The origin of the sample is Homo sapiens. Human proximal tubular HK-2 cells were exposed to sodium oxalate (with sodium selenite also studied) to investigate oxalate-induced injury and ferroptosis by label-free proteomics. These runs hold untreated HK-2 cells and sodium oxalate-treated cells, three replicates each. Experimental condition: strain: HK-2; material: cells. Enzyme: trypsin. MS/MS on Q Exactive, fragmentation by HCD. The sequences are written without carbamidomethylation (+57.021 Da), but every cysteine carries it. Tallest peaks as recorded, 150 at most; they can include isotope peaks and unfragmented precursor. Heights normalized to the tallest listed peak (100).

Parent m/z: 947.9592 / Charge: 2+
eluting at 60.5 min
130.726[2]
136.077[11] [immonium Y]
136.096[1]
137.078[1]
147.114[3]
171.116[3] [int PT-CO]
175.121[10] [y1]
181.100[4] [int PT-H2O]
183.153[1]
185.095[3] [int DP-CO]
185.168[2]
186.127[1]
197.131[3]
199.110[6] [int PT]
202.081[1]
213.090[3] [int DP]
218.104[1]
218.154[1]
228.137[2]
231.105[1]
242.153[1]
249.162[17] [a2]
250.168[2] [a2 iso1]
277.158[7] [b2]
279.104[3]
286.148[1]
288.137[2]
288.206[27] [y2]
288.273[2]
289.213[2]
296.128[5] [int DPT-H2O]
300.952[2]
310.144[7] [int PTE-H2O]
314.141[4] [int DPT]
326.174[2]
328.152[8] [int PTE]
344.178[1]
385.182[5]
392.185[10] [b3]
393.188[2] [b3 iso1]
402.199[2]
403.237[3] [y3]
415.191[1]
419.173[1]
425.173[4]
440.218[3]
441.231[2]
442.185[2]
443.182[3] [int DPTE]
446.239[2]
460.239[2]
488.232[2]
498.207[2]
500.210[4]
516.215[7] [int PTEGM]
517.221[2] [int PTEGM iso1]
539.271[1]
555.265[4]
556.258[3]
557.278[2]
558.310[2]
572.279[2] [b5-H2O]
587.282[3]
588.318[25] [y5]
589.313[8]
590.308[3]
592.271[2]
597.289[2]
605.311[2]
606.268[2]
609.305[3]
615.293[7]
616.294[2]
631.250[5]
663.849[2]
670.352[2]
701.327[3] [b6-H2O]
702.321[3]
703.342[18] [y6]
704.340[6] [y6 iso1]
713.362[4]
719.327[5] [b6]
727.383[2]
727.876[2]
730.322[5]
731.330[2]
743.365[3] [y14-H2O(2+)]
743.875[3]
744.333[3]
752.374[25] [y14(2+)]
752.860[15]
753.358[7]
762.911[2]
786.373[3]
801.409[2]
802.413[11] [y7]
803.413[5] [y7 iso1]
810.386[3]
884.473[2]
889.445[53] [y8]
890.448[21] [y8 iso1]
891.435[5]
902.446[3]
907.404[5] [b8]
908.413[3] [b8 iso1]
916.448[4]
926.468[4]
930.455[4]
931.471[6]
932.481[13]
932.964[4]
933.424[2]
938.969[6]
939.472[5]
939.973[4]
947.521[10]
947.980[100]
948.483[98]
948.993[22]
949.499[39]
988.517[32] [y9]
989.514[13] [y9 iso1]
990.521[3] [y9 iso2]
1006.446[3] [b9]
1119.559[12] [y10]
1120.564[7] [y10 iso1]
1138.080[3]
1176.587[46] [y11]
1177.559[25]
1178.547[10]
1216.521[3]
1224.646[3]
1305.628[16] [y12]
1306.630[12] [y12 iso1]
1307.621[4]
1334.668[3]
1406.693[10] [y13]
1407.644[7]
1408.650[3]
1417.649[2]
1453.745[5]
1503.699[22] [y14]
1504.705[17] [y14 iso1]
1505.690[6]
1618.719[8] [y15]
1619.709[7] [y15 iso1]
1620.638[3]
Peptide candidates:
1) LYDPTEGMVSVDGQDIR	0.99
Monoisotopic mass: 1893.8778 Da | Cleavages seen: 14 of 16 | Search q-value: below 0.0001 | Protein match: ATP-dependent translocase ABCB1 (ABCB1, P08183) | Location: 443-459 | Taxon: Homo sapiens | Stretches of unproven order: L1-Y2, G13-Q14